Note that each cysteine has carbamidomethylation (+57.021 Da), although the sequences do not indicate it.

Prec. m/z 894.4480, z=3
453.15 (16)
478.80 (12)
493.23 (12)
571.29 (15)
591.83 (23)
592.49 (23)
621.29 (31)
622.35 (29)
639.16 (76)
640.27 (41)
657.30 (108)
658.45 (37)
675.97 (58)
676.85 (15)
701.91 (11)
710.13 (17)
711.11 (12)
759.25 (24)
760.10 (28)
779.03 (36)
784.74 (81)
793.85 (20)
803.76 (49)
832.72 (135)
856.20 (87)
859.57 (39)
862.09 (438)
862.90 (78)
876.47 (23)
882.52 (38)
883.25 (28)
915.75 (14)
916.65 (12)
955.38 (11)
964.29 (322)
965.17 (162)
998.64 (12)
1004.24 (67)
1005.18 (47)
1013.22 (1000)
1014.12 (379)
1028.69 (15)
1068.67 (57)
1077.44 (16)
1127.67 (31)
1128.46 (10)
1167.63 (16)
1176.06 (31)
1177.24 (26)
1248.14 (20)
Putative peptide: ADSGPTQPPLSLS[Phospho]PAPETKRPGQAAK
Posterior probability: 85%
Close rivals: -
Chemical formula: C112H186N33O41P; Calculated monoisotopic mass: 2680.3222 Da; Precursor mass error: +0.0 ppm; Backbone bonds with an ion: 5 of 25; Species: Homo sapiens; Measured neutral mass: 2680.322 Da
Peak assignments: 591.83 = y(11)++, 657.30 = b(7), 658.45 = b(7) 13C, 784.74 = y(22)+++, 832.72 = y(24)+++, 859.57 = y(16)++, 862.09 = parent-H3PO4+++, 1013.22 = y(19)++, 1176.06 = y(22)++, 1248.14 = y(24)++

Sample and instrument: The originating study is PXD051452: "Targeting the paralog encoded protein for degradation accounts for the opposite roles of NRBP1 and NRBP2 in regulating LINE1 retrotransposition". Taxonomy: Homo sapiens. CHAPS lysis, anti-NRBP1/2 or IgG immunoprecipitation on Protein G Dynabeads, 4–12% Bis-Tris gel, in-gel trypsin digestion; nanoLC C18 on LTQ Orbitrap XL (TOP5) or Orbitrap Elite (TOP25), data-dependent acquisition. Conditions of this sample: strain: MCF-7; material: cells; extract: immunoprecipitate, in-gel trypsin digest. Digestion protease: trypsin. MS2 resolution: low (0.5 m/z tolerance).